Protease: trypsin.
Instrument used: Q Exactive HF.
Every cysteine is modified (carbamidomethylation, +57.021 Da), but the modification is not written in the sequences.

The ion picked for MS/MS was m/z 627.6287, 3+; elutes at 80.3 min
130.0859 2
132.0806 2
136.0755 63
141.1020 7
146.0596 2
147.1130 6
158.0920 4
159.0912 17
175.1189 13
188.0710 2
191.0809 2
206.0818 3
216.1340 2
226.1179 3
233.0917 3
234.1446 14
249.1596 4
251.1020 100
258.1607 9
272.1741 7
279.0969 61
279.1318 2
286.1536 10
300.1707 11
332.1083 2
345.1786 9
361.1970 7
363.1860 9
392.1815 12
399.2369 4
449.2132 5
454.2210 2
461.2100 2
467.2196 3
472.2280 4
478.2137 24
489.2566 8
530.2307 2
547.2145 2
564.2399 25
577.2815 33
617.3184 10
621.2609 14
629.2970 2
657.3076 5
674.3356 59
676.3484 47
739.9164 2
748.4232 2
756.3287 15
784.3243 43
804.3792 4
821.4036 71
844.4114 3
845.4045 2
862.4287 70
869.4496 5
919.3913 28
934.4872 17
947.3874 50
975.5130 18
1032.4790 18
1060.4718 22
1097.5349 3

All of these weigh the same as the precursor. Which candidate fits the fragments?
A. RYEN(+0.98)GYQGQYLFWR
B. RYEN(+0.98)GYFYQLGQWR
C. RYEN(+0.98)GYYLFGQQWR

The answer is RYEN(+0.98)GYYLFGQQWR, option C.

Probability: 99%
Assigned peaks: Imm-Y 136.08, y1-NH3 158.09, Imm-W 159.09, y1 175.12, y2 361.20, b3 449.21, internal-FGQQ 461.21, y3-NH3 472.23, y3 489.26, b4-NH3 547.21, b4 564.24, y4 617.32, b5 621.26, y5-NH3 657.31, y5 674.34, a6 756.33, b6 784.32, y6-NH3 804.38, y6 821.40, a7 919.39, y7 934.49, b7 947.39, a8 1032.48, b8 1060.47